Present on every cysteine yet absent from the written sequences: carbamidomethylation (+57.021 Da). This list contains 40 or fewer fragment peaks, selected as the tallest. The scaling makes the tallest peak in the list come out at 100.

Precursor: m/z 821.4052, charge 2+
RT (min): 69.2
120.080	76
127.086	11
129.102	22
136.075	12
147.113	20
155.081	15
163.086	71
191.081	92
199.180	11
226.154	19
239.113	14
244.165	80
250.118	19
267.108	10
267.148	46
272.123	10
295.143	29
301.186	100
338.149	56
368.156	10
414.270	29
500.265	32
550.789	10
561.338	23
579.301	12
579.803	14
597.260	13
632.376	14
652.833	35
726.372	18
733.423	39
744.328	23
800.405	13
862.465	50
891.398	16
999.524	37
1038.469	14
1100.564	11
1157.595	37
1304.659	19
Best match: [Carbamyl]-FFFGTHETAFLGPK
Estimated probability: 99%
Modified residues: carbamylation on the N-terminus
Monoisotopic mass: 1640.7987 Da
Mass error: -1.8 ppm
Share of listed intensity explained: 89%
Backbone bonds with an ion: 13 of 13
Precursor neutral mass: 1640.796 Da
Order taken from the database: none
Annotated peaks: {"147.113": "y(1) +K", "244.165": "y(2) +P", "301.186": "y(3) +G", "414.270": "y(4) +L", "561.338": "y(5) +F", "632.376": "y(6) +A", "733.423": "y(7) +T", "862.465": "y(8) +E", "999.524": "y(9) +H", "500.265": "y(9)++", "1100.564": "y(10) +T", "550.789": "y(10)++", "1157.595": "y(11) +G", "579.301": "y(11)++", "1304.659": "y(12) +F", "652.833": "y(12)++", "726.372": "y(13)++ +F", "191.081": "b(1) +[Carbamyl]-F", "338.149": "b(2) +F", "129.102": "y(1)-H2O", "226.154": "y(2)-H2O", "163.086": "a(1)", "127.086": "int(GP-CO)", "155.081": "int(GP)", "239.113": "int(TH)", "267.108": "int(HE)", "267.148": "int(FF-CO)", "295.143": "int(FF)", "368.156": "int(THE)", "120.080": "immonium F", "579.803": "y(11)++ iso1"}

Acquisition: Organism of origin: Homo sapiens. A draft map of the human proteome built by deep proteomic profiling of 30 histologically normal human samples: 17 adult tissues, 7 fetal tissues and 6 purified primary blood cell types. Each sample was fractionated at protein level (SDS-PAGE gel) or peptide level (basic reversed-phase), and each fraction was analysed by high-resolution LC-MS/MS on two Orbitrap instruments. Conditions of this sample: clinical group: histologically normal; time: adult; material: monocytes; extract: basic reversed-phase peptide fractionation; method: basic reversed-phase fractionation, LTQ Orbitrap Elite; fraction: 06. The spectra were recorded with HCD fragmentation.